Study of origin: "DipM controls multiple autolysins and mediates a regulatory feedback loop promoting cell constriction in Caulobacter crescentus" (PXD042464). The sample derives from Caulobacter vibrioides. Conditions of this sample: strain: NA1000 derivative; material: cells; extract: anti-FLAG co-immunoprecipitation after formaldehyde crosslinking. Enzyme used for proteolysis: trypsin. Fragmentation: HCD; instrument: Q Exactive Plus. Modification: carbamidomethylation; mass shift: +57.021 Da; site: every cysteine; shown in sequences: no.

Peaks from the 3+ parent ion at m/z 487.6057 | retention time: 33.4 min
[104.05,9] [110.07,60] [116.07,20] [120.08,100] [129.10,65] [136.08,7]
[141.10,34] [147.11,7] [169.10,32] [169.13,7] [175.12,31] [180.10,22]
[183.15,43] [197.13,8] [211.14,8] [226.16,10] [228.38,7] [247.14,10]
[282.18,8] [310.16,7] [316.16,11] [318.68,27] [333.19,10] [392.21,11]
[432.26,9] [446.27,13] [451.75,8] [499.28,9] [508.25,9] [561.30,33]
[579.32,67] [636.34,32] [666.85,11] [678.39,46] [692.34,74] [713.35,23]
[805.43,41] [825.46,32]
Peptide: KAGIEHFVFVTGR [near certain]
Mods: none
Calculated monoisotopic mass: 1459.7936 Da
Precursor error: +1.2 ppm
Species: Caulobacter vibrioides
Observed mass: 1459.795 Da
Interpreted peaks:
y(1) +R	175.12
y(3) +TG	333.19
y(4) +V	432.26
y(5) +F	579.32
y(6) +V	678.39
y(7) +F	825.46
y(12)^2	666.85
b(5)	499.28
b(6) +H	636.34
b(6)^2	318.68
b(7)^2 +F	392.21
y(3)-NH3	316.16
b(3)-H2O^2	120.08
b(6)-NH3^2	310.16
int(FV)	247.14
imm H	110.07